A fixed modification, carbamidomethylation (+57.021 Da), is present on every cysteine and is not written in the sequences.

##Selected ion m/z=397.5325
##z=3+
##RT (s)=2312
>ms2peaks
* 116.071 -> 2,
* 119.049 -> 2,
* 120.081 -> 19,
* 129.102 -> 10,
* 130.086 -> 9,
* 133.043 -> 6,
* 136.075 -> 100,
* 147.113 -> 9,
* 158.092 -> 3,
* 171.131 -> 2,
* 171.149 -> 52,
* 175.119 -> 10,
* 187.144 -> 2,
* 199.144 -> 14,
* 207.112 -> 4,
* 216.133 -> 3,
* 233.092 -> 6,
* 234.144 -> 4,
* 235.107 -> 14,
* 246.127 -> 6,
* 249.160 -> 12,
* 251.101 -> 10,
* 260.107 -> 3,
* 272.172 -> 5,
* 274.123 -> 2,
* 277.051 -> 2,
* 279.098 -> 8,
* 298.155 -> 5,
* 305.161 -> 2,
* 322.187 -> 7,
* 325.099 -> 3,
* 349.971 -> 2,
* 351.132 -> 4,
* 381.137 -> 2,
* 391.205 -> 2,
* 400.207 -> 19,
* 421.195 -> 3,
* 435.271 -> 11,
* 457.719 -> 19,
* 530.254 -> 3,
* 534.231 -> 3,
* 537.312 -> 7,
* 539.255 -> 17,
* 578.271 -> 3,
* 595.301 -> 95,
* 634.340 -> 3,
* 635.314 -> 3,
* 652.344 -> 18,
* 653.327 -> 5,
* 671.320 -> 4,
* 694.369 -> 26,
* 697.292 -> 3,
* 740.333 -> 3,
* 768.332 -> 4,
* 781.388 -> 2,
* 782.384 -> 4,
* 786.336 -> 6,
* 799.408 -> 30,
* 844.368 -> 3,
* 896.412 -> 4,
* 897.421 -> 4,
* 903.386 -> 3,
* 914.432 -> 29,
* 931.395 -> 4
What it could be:
  IYDFDRFSK, probability 99%
Molecular formula: C56H79N13O16
Calculated mass: 1189.5768 Da
Bonds covered: 6 of 8
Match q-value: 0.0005
Stretches of unproven order: I1-Y2, R6-F7
Matched peaks:
* 136.075 = immonium Y
* 799.408 = y6
* 914.432 = y7
* 400.207 = y6²⁺
* 120.081 = immonium F
* 457.719 = y7²⁺
* 652.344 = y5
* 539.255 = b4
* 235.107 = int FS
* 249.160 = a2
* 251.101 = int YD-CO
* 129.102 = y1-H2O
* 147.113 = y1
* 130.086 = y1-NH3
* 279.098 = int YD
* 537.312 = y4
* 234.144 = y2
* 782.384 = y6-NH3
* 207.112 = int FS-CO
* 216.133 = y2-H2O
* 635.314 = y5-NH3
* 534.231 = int DFDR
* 781.388 = y6-H2O
* 391.205 = y6-H2O²⁺

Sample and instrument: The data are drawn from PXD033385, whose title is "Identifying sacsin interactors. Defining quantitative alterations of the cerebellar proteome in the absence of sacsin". Species in the dataset: Homo sapiens and Mus musculus. The sample: strain: C57BL/6; material: cerebellum; genotype: Sacs knockout; extract: whole tissue lysate (8 M urea); method: Orbitrap Exploris 480. Digestion of the proteins employed trypsin. Fragmented by HCD.